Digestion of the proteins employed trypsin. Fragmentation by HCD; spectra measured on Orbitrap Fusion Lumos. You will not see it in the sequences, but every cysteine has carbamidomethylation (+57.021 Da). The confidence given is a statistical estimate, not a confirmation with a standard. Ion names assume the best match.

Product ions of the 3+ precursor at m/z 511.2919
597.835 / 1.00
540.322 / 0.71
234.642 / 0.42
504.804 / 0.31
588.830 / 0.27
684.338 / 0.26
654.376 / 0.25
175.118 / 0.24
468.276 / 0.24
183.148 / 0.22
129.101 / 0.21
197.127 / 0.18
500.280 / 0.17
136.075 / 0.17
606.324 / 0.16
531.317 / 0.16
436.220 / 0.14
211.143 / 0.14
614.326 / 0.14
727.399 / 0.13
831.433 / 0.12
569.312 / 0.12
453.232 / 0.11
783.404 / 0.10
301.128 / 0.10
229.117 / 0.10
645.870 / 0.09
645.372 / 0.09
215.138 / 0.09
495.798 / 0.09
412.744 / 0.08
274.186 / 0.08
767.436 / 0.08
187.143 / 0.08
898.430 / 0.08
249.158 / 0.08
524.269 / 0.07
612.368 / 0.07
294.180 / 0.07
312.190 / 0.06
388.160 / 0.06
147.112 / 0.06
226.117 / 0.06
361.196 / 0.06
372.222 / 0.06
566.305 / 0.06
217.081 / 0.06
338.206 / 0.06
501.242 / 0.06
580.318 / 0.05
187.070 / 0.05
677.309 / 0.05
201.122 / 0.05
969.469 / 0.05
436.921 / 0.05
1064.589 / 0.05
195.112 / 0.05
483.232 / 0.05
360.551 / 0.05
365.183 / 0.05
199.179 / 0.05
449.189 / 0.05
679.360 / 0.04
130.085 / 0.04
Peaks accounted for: y1 175.118, y3 468.276, y3++ 234.642, y6++ 412.744, y8++ 504.804, y9++ 540.322, y10++ 597.835, y11++ 654.376, b3 338.206, b4 453.232, b5 524.269, b10 1064.589, y5-NH3 679.360, y8-H2O++ 495.798, y9-H2O++ 531.317, y10-H2O++ 588.830, y11-H2O++ 645.372, y11-NH3++ 645.870, a2 197.127, int. DA 187.070, int. LD-CO 201.122, int. LD 229.117
Top hit: [Gln->pyro-Glu]-QLLDAALKIDHRR 0.99
Mods: cyclisation to pyroglutamate on the N-terminus
Formula: C67H114N22O19
Calculated monoisotopic mass: 1530.8631 Da
Mass error: -6.0 ppm
Cleavages seen: 7 of 12
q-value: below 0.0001
Neutral mass: 1530.854 Da
Residues whose order the peaks leave open: Q1-L2, A6-L7, K8-D10, H11-R12